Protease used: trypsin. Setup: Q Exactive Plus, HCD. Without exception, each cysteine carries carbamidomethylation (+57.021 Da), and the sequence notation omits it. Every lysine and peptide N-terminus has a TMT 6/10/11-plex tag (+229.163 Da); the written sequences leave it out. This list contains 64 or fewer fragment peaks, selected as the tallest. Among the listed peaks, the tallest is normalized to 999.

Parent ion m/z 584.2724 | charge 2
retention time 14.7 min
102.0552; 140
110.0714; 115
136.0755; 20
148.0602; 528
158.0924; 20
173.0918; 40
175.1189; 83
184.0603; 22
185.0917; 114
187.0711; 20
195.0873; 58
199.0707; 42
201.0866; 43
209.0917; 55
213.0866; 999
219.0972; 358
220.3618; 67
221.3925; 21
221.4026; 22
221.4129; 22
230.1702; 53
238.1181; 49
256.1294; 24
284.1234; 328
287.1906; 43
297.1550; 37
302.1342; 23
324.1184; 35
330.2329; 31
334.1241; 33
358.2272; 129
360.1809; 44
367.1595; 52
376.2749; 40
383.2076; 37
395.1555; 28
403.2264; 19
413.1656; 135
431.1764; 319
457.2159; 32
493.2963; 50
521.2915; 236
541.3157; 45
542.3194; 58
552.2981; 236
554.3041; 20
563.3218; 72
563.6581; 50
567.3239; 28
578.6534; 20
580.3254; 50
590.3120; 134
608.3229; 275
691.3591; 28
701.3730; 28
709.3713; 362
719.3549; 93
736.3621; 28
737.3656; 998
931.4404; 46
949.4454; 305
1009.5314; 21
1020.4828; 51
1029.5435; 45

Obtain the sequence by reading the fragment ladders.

The 2+ precursor ion, m/z 584.2724, has neutral mass 1166.530 Da.

The y-ion series, read from the C-terminus, with a start of 19.018 (water plus a proton):
y1 148.0602: +129.0424 = E
y2 219.0972: +71.0370 = A
y3 334.1241: +115.0269 = D
y4 431.1764: +97.0523 = P
Step from the final y ion to the whole peptide (MH+): 736.36 = an open gap

The b-ion series, read from the N-terminus, with a start of 1.007 (one proton):
b1 287.1906: +286.1833 = G with the terminal +229.16
b2 358.2272: +71.0366 = A
b3 521.2915: +163.0643 = Y
b4 608.3229: +87.0314 = S
b5 737.3656: +129.0427 = E
b7 949.4454: +212.0798 = possibly D + P
b8 1020.4828: +71.0374 = A
Last b -> MH+ - H2O (whole peptide): 129.04 = E

Answer: the peptide is GAYSEPDAE, with calculated mass 1166.529 Da.

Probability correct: 0.99
What each peak is: {"102.0552": "imm(E)", "136.0755": "imm(Y)", "148.0602": "y1", "185.0917": "int PD-28", "187.0711": "int DA", "201.0866": "y2-18", "213.0866": "int PD", "219.0972": "y2", "230.1702": "whole tag", "284.1234": "int PDA", "287.1906": "b1", "330.2329": "a2", "334.1241": "y3", "358.2272": "b2", "413.1656": "y4-18", "431.1764": "y4", "493.2963": "a3", "521.2915": "b3", "580.3254": "a4", "590.3120": "b4-18", "608.3229": "b4", "709.3713": "a5", "719.3549": "b5-18", "737.3656": "b5", "931.4404": "b7-18", "949.4454": "b7", "1020.4828": "b8"}